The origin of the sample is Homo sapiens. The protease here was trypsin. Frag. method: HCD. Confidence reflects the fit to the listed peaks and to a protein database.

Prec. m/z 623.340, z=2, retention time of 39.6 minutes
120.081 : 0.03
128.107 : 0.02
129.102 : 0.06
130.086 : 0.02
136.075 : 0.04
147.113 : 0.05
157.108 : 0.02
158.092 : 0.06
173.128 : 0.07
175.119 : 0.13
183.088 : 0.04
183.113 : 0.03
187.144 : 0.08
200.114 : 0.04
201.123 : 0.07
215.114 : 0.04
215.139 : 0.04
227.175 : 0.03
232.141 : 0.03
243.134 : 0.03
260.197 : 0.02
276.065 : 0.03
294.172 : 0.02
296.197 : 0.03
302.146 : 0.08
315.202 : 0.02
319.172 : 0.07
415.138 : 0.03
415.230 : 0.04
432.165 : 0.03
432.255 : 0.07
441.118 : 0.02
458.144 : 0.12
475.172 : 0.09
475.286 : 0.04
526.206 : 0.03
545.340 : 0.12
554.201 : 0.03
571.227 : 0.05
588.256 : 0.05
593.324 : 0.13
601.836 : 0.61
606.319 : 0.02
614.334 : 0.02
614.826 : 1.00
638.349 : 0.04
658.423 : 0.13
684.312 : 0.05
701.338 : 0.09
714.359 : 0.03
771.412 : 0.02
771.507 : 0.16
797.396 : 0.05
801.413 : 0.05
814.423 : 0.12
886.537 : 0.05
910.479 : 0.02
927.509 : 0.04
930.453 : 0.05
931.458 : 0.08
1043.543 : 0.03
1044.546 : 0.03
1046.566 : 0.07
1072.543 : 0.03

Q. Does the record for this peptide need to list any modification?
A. Yes, the peptide bears carbamylation on the N-terminus and carbamidomethylation on C2.

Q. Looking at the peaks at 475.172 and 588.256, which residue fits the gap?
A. The separation is 113.084, consistent with leucine or isoleucine (L/I) at residue mass 113.084.

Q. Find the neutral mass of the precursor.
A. The expression (m/z − 1.00728) × 2 evaluates to 1244.665 Da.

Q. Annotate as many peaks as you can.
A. y1 (175.119) | y2 (232.141) | y3 (319.172) | y4 (432.255) | y5 (545.340) | y6 (658.423) | y7 (771.507) | y8 (886.537) | y9 (1046.566) | b1 (200.114) | b3 (475.172) | b4 (588.256) | b5 (701.338) | b6 (814.423) | b7 (927.509) | y1-H2O (157.108) | y1-NH3 (158.092) | y2-NH3 (215.114) | y3-NH3 (302.146) | y4-NH3 (415.230) | b3-NH3 (458.144) | b4-NH3 (571.227) | b5-NH3 (684.312) | b6-NH3 (797.396) | b7-NH3 (910.479) | parent-H2O(2+) (614.334) | parent-NH3(2+) (614.826) | internal IS-CO (173.128) | internal IS-H2O (183.113) | internal IS (201.123) | internal II (227.175) | internal C[Carbamidomethyl]D (276.065)

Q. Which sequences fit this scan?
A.
* [Carbamyl]-RC[Carbamidomethyl]DIIIISGR - secure

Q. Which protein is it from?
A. Vigilin (HDLBP, Q00341), residues 947 to 956.